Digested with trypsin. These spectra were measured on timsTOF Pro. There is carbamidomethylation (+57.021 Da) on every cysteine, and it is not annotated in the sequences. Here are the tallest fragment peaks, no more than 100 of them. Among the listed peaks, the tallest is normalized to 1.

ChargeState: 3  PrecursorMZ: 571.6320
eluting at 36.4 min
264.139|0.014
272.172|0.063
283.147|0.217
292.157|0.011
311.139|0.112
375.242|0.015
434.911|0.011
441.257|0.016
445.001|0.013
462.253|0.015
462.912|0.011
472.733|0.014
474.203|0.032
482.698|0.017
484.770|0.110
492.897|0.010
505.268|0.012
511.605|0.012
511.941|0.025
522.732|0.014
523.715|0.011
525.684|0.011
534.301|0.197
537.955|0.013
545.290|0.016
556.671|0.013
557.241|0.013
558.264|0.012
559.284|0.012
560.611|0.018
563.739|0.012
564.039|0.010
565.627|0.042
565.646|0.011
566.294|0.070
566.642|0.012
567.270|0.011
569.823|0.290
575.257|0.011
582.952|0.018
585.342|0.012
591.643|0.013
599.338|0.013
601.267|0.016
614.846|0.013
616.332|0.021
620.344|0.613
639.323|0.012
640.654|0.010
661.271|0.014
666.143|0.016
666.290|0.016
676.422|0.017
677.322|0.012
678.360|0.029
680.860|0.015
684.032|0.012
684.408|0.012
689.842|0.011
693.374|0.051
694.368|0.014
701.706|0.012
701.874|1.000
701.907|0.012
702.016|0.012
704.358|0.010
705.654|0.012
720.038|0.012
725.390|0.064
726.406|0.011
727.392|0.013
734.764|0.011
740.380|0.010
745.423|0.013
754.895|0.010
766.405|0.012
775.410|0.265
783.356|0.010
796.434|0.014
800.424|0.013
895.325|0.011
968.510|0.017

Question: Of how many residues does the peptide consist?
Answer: 15 residues long.

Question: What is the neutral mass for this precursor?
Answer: The m/z less the proton mass (1.00728), all multiplied by 3, is 1711.874 Da.

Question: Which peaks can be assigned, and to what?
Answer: 272.172 y2, 725.390 y7, 441.257 y8++, 484.770 y9++, 534.301 y10++, 569.823 y11++, 620.344 y12++, 701.874 y13++, 775.410 y14++, 311.139 b2, 474.203 b3, 575.257 b4, 693.374 y13-NH3++, 766.405 y14-H2O++, 557.241 b4-H2O, 283.147 a2, 565.627 p-H2O+++

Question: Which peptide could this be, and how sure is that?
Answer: YFYTAVSRPGLGEPR
Chance of being right: 0.99

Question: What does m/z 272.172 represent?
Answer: The signal at m/z 272.172 is annotated y2: the last 2 residues (PR), charge 1+.

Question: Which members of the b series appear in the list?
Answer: b2, b3 and b4.